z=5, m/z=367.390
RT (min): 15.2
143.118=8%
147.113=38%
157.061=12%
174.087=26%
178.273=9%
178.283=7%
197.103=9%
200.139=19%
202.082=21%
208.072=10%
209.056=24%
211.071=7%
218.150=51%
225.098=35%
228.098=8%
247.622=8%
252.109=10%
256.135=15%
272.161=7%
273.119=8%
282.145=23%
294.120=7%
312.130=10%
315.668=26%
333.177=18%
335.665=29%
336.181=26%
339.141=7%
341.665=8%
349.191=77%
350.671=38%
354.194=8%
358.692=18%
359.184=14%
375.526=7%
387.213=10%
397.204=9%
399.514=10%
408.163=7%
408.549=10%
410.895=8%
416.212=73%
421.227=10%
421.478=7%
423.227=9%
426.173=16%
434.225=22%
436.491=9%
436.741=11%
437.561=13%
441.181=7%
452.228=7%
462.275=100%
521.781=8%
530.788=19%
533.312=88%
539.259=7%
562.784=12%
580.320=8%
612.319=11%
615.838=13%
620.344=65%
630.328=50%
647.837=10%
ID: SSHNLAVHRM(ox)IHTGEK
Estimated probability: 80%
Runners-up: SSHNLAVH(ox)RMIHTGEK - 10%; SSHNLAVHRMIH(ox)TGEK - 5%
Neutral mass: 1831.914 Da
Fragment ions, assuming the first: y4-H2O (416.212) | y1 (147.113) | y4 (434.225) | y9-CH4SO^2 (530.788) | y3 (333.177) | b4 (426.173) | y11-CH4SO^2 (615.838) | y9^2 (562.784) | b2-H2O (157.061) | y10^2 (612.319) | y11^2 (647.837) | b3 (312.130) | y10^3 (408.549) | y10-CH4SO^2 (580.320) | b4-H2O (408.163) | int(SHN) (339.141) | b5 (539.259) | int(SHNL) (452.228) | y9^3 (375.526) | b3-H2O (294.120)

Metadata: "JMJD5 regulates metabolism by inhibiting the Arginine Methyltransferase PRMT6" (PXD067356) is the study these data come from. Organisms in this study: Homo sapiens and Mus musculus. Sample details: genotype: JMJD5 wild type. Protease: trypsin. The mass spectrometer used was Orbitrap Fusion Lumos, with HCD as the fragmentation method.